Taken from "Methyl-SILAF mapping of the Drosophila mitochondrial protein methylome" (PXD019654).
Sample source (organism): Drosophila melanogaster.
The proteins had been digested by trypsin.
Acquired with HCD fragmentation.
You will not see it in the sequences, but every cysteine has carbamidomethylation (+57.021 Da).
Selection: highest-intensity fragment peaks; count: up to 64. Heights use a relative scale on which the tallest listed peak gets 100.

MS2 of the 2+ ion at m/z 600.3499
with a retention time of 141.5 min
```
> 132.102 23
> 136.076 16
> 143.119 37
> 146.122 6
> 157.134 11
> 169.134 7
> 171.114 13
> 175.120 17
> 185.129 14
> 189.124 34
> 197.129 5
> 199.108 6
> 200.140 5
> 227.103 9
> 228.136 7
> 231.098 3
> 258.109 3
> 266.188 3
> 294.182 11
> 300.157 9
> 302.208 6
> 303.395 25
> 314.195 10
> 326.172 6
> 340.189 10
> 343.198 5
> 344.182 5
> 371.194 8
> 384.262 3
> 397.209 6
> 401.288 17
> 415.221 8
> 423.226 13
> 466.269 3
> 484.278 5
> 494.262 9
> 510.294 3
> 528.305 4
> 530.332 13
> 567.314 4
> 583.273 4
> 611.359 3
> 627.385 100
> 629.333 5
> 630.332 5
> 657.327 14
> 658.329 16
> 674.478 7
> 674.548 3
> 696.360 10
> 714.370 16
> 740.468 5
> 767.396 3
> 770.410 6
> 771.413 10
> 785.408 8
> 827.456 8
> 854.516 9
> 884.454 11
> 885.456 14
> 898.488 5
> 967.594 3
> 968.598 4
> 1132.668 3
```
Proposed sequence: LADAITEIALGL
Reliability: 0.99
Chemical formula: C54H94N12O18
Calculated monoisotopic mass: 1198.6809 Da
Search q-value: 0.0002
Organism: Drosophila melanogaster
Measured neutral mass: 1198.685 Da
Order not shown by the fragments: L1-A2, T6-E7
Identified fragments:
```
> 132.102 23 (y1)
> 136.076 16 (unknown)
> 143.119 37 (unknown)
> 146.122 6 (unknown)
> 157.134 11 (a2)
> 169.134 7 (unknown)
> 171.114 13 (y2-H2O)
> 175.120 17 (unknown)
> 185.129 14 (b2)
> 189.124 34 (y2)
> 197.129 5 (unknown)
> 199.108 6 (unknown)
> 200.140 5 (unknown)
> 227.103 9 (unknown)
> 228.136 7 (unknown)
> 231.098 3 (unknown)
> 258.109 3 (int. ADA)
> 266.188 3 (unknown)
> 294.182 11 (unknown)
> 300.157 9 (b3)
> 302.208 6 (y3)
> 303.395 25 (unknown)
> 314.195 10 (unknown)
> 326.172 6 (int. ITE-H2O)
> 340.189 10 (unknown)
> 343.198 5 (a4)
> 344.182 5 (int. ITE)
> 371.194 8 (b4)
> 384.262 3 (unknown)
> 397.209 6 (unknown)
> 401.288 17 (unknown)
> 415.221 8 (int. AITE)
> 423.226 13 (unknown)
> 466.269 3 (b5-H2O)
> 484.278 5 (b5)
> 494.262 9 (unknown)
> 510.294 3 (unknown)
> 528.305 4 (unknown)
> 530.332 13 (unknown)
> 567.314 4 (b6-H2O)
> 583.273 4 (unknown)
> 611.359 3 (unknown)
> 627.385 100 (unknown)
> 629.333 5 (unknown)
> 630.332 5 (unknown)
> 657.327 14 (unknown)
> 658.329 16 (unknown)
> 674.478 7 (unknown)
> 674.548 3 (unknown)
> 696.360 10 (b7-H2O)
> 714.370 16 (b7)
> 740.468 5 (unknown)
> 767.396 3 (unknown)
> 770.410 6 (unknown)
> 771.413 10 (unknown)
> 785.408 8 (unknown)
> 827.456 8 (b8)
> 854.516 9 (unknown)
> 884.454 11 (unknown)
> 885.456 14 (unknown)
> 898.488 5 (b9)
> 967.594 3 (unknown)
> 968.598 4 (unknown)
> 1132.668 3 (unknown)
```